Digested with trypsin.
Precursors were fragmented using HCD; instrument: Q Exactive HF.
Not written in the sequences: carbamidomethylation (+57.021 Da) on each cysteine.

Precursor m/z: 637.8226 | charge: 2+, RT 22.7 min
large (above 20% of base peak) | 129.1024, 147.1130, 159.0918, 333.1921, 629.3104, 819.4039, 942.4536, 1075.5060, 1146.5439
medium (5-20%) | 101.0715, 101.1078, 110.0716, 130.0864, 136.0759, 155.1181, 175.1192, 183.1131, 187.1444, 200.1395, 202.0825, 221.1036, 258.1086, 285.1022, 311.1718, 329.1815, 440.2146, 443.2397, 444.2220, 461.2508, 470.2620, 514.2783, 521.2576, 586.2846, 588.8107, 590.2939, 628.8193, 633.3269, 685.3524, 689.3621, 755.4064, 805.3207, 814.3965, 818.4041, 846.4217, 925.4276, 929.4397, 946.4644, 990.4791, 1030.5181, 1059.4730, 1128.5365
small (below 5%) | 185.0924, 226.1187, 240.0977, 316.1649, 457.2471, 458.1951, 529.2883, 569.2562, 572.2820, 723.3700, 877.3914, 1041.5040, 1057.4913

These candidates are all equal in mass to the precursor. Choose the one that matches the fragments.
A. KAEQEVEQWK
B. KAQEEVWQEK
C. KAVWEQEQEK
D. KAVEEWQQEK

Candidate A: KAEQEVEQWK.

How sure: secure, 99%
Labelled peaks: 147.11 y1; 333.19 y2; 461.25 y3; 590.29 y4; 689.36 y5; 818.40 y6; 946.46 y7; 1075.51 y8; 1146.54 y9; 200.14 b2; 329.18 b3; 586.28 b5; 685.35 b6; 814.40 b7; 942.45 b8; 1128.54 b9; 129.10 y1-18; 130.09 y1-17; 316.16 y2-17; 443.24 y3-18; 444.22 y3-17; 572.28 y4-18; 929.44 y7-17; 1057.49 y8-18; 183.11 b2-17; 311.17 b3-18; 440.21 b4-17; 569.26 b5-17; 925.43 b8-17; 101.11 a1; 628.82 precursor-18^2+; 629.31 precursor-17^2+; 240.10 EQ-18 internal; 258.11 EQ internal; 101.07 imm Q; 159.09 imm W